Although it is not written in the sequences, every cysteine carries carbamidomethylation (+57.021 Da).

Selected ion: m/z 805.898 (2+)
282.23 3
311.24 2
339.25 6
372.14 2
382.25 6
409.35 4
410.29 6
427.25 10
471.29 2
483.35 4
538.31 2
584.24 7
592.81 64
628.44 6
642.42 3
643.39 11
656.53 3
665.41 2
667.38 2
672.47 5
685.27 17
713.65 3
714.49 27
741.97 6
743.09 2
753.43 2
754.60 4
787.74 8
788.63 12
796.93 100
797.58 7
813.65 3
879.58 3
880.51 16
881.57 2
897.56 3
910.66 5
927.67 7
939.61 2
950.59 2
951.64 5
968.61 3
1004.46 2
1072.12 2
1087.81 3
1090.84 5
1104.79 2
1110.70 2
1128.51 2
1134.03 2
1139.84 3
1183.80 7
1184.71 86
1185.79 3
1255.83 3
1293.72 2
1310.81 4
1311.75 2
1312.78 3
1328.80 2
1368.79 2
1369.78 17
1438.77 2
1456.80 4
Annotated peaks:
282.23	b3-NH3
339.25	b4-NH3
382.25	y3
409.35	b5-H2O
410.29	b5-NH3
427.25	b5
483.35	y4
592.81	y10++
628.44	y11++
643.39	y5
667.38	b7-NH3
685.27	y13++
714.49	y6
741.97	y14++
796.93	prec-H2O++
813.65	y7
879.58	b9-H2O
880.51	b9-NH3
881.57	b9-NH3 13C
897.56	b9
927.67	y8
950.59	b10-H2O
951.64	b10-NH3
968.61	b10
1128.51	b11
1184.71	y10
1185.79	y10 13C
1255.83	y11
1310.81	b13-H2O
1312.78	y12
1328.80	b13
1369.78	y13
1438.77	b14-H2O
1456.80	b14
Putative IDs: {"QIGGAPCNVACTVQK[Label:13C(6)15N(2)]": "99%"}
Chemical formula: C59[13C]6H111N19[15N]2O22S2 | Matched intensity: 81% | Bonds covered: 13 of 14 | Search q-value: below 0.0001 | Organism: Staphylococcus aureus

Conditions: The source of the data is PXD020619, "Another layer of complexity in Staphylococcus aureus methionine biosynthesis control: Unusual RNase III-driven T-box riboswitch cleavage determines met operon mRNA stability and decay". The sample originates from Staphylococcus aureus subsp. aureus str. Newman. The proteins had been digested by trypsin. Fragmentation method: CID. Fragment m/z values are accurate only to about 0.5.